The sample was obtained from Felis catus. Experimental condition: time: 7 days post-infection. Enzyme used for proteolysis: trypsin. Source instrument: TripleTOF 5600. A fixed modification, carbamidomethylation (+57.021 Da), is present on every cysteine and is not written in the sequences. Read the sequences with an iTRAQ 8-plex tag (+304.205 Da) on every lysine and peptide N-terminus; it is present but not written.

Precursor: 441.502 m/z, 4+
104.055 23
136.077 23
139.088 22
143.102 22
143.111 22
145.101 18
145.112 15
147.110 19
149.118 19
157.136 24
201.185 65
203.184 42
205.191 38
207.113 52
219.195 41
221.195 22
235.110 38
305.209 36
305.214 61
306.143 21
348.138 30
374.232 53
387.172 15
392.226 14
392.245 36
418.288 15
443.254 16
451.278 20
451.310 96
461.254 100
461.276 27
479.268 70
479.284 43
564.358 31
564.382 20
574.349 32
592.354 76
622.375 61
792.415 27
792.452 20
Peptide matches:
#1 SSIMSFAIGNK (confident, 99%)
PTMs: only the fixed ones; Share of listed intensity explained: 42%; Bonds covered: 5 of 10; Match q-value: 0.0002; From protein: Collagen type VI alpha 3 chain (COL6A3, A0ABI7X184); Position in protein: 369-379; Species: Felis catus; Observed mass: 1761.979 Da
Marked peaks:
104.055: immonium M
305.209: tag ion
306.143: int. SFA
392.245: b1
451.278: a2
451.310: y1
461.254: b2-H2O
479.284: b2
564.358: a3
574.349: b3-H2O
592.354: b3
622.375: y3
792.415: b5-H2O